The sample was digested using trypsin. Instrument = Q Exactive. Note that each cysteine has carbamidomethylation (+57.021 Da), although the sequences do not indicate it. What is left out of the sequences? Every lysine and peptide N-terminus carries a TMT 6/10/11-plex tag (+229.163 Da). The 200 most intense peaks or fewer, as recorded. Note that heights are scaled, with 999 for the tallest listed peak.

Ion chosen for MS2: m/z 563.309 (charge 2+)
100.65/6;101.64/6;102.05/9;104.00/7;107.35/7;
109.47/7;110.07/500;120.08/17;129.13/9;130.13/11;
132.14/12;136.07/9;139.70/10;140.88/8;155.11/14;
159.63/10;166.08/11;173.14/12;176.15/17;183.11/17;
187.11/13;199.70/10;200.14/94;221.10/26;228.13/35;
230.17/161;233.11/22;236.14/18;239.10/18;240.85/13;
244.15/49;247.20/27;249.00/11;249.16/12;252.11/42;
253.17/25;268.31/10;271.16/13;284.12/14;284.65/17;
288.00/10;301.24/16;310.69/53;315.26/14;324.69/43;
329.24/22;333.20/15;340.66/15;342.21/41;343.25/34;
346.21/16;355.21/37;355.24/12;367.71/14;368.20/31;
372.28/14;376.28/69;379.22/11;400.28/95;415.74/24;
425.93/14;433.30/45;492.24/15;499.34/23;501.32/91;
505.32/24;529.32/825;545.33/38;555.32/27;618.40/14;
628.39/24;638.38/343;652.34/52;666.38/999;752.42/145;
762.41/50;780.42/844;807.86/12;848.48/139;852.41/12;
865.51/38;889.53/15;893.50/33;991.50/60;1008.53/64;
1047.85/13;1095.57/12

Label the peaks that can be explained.
233.11: y2+ +DV
343.25: b1+ +L
400.28: b2+ +G
529.32: b3+ +E
666.38: b4+ +H
780.42: b5+ +N
893.50: b6+ +I
1008.53: b7+ +D
324.69: b4-H2O++
762.41: b5-H2O+
991.50: b7-NH3+
315.26: a1+
372.28: a2+
501.32: a3+
638.38: a4+
752.42: a5+
865.51: a6+
200.14: int(NI-CO)
228.13: int(NI)
252.11: int(HN)
102.05: immonium E
110.07: immonium H
230.17: intact tag
129.13: tag reporter
130.13: tag reporter

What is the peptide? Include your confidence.
LGEHNIDV
How sure: 99%

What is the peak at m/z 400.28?
Peak at m/z 400.28, assigned b2+: the first 2 residues (LG), charge 1+.

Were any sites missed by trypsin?
There are none.

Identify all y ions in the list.
y2.

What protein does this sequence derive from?
Trypsin (P00761, Sus scrofa), residues 58 to 65.